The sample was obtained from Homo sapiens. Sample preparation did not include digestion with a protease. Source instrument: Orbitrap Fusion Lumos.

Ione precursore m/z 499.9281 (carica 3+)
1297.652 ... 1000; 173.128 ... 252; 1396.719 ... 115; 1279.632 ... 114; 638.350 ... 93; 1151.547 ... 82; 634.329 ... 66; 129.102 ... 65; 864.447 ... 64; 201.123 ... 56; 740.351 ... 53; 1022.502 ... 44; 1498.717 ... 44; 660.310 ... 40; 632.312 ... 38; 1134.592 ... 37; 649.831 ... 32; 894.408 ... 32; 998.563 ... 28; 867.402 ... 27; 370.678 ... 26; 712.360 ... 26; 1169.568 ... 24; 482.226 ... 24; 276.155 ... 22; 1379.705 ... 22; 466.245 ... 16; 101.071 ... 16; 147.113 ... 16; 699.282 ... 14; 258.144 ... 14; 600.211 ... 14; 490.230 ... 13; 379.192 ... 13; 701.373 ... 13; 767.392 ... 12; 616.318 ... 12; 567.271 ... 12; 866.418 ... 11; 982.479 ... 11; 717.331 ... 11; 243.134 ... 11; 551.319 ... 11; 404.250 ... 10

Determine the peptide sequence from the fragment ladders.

The neutral mass of the precursor (m/z 499.9281, 3+) is 1496.762 Da.

y ladder from the C-terminus, baseline water + proton = 19.018:
y1 147.113: +128.095 = K
y2 276.155: +129.042 = E
y3 404.250: +128.095 = K
y4 551.319: +147.069 = F
y5 638.350: +87.031 = S
y6 767.392: +129.042 = E
y7 864.447: +97.055 = P
y9 1134.592: +270.145 = tentatively N + R, order unknown
y10 1297.652: +163.060 = Y
y11 1396.719: +99.067 = V
Beyond the last y ion, up to the whole peptide (MH+): 101.05 = T

b series | from N-terminus | start H+ (1.007):
b2 201.123: +200.116 = tentatively L/I + S, or T + V, order unknown
b 634.329: +433.206 = a gap (residues unknown)

What the steps support is TVY{270.145}PESFKEK; they leave the rest open.

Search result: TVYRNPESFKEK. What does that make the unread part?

270.145: RN, 270.144 by calculation
Whole peptide: calculated 1496.762 Da, measured 1496.762.

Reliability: almost certain
Fragment annotation: y1-18 (129.102) | y1 (147.113) | a2 (173.128) | b2 (201.123) | y2-18 (258.144) | y2 (276.155) | y3 (404.250) | y11^3 (466.245) | y4 (551.319) | b5-18 (616.318) | b5 (634.329) | y5 (638.350) | y6 (767.392) | y7 (864.447) | y9 (1134.592) | y10-18 (1279.632) | y10 (1297.652) | y11-17 (1379.705) | y11 (1396.719)